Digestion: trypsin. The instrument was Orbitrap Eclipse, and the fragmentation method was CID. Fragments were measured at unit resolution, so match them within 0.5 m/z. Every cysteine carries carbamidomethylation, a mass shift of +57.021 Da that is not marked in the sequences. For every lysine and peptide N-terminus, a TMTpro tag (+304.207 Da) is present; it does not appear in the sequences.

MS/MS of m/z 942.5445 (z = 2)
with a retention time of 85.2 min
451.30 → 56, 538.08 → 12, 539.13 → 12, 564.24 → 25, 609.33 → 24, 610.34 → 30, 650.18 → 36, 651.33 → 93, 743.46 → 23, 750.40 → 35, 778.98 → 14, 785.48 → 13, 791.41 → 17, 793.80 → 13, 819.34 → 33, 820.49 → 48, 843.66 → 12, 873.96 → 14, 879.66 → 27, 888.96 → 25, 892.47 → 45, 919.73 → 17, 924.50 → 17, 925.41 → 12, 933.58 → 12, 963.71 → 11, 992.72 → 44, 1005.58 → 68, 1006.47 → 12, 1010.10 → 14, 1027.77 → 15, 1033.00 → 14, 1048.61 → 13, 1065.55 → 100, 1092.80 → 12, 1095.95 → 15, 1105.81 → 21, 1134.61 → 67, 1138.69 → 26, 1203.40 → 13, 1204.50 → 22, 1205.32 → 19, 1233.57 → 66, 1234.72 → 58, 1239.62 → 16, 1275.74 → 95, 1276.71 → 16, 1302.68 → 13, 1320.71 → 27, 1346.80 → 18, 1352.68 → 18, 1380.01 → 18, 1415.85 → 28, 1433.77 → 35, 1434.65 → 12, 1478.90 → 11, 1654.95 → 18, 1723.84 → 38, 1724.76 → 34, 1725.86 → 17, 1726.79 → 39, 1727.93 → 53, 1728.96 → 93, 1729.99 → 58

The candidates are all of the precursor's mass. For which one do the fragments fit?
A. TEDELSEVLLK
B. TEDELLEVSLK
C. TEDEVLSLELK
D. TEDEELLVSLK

Answer: B
Count of matched b and y ions: 11 for A, 16 for B, 10 for C and 13 for D.

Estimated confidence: almost certain, 99%
Peak annotations: 451.30 is y1, 650.18 is b3, 651.33 is y3, 750.40 is y4, 879.66 is y5, 892.47 is b5, 933.58 is precursor-H2O++, 992.72 is y6, 1005.58 is b6, 1006.47 is b6 13C, 1105.81 is y7, 1134.61 is b7, 1233.57 is b8, 1234.72 is y8, 1302.68 is b9-H2O, 1320.71 is b9, 1433.77 is b10, 1434.65 is b10 13C, 1478.90 is y10